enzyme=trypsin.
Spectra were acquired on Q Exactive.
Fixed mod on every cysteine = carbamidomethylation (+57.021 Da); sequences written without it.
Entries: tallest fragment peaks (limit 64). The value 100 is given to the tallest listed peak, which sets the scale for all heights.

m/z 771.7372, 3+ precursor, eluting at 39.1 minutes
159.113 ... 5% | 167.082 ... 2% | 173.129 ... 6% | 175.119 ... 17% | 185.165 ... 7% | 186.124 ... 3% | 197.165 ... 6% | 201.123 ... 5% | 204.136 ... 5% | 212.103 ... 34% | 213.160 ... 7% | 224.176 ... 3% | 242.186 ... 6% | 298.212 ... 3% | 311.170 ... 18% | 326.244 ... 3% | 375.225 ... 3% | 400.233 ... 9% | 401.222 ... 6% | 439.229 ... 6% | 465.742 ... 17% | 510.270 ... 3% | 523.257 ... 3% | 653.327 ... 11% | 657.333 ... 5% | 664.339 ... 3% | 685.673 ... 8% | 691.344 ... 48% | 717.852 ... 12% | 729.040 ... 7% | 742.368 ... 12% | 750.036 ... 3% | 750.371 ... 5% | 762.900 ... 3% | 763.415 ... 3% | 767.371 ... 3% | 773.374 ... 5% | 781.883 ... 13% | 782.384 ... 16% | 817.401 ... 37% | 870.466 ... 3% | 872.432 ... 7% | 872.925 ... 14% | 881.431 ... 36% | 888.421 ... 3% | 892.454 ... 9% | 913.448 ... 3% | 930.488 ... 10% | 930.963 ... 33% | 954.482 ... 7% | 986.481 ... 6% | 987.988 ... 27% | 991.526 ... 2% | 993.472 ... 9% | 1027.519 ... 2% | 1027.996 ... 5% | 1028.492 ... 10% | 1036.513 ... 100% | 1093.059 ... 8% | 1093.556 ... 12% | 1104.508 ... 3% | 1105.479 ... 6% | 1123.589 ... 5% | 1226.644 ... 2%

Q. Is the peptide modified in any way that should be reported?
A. No, there is none to report.

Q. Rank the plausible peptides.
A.
1. KLPNVQAQEFLDESSRAPGAR 0.99

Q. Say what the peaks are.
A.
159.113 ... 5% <unknown> | 167.082 ... 2% <unknown> | 173.129 ... 6% <unknown> | 175.119 ... 17% <y1> | 185.165 ... 7% <unknown> | 186.124 ... 3% <unknown> | 197.165 ... 6% <unknown> | 201.123 ... 5% <unknown> | 204.136 ... 5% <unknown> | 212.103 ... 34% <int(PN)> | 213.160 ... 7% <unknown> | 224.176 ... 3% <b2-H2O> | 242.186 ... 6% <b2> | 298.212 ... 3% <unknown> | 311.170 ... 18% <int(PNV)> | 326.244 ... 3% <unknown> | 375.225 ... 3% <unknown> | 400.233 ... 9% <y4> | 401.222 ... 6% <y8^2> | 439.229 ... 6% <int(PNVQ)> | 465.742 ... 17% <y9^2> | 510.270 ... 3% <int(PNVQA)> | 523.257 ... 3% <y10^2> | 653.327 ... 11% <y12^2> | 657.333 ... 5% <unknown> | 664.339 ... 3% <unknown> | 685.673 ... 8% <unknown> | 691.344 ... 48% <y19^3> | 717.852 ... 12% <y13^2> | 729.040 ... 7% <y20^3> | 742.368 ... 12% <unknown> | 750.036 ... 3% <unknown> | 750.371 ... 5% <unknown> | 762.900 ... 3% <unknown> | 763.415 ... 3% <unknown> | 767.371 ... 3% <unknown> | 773.374 ... 5% <y14-NH3^2> | 781.883 ... 13% <y14^2> | 782.384 ... 16% <y14^2 iso1> | 817.401 ... 37% <y15^2> | 870.466 ... 3% <unknown> | 872.432 ... 7% <y16-H2O^2> | 872.925 ... 14% <y16-NH3^2> | 881.431 ... 36% <y16^2> | 888.421 ... 3% <unknown> | 892.454 ... 9% <unknown> | 913.448 ... 3% <y9-NH3> | 930.488 ... 10% <y9> | 930.963 ... 33% <y17^2> | 954.482 ... 7% <unknown> | 986.481 ... 6% <unknown> | 987.988 ... 27% <y18^2> | 991.526 ... 2% <b9-NH3> | 993.472 ... 9% <unknown> | 1027.519 ... 2% <y19-H2O^2> | 1027.996 ... 5% <y19-NH3^2> | 1028.492 ... 10% <y19-NH3^2 iso1> | 1036.513 ... 100% <y19^2> | 1093.059 ... 8% <y20^2> | 1093.556 ... 12% <y20^2 iso1> | 1104.508 ... 3% <unknown> | 1105.479 ... 6% <unknown> | 1123.589 ... 5% <unknown> | 1226.644 ... 2% <unknown>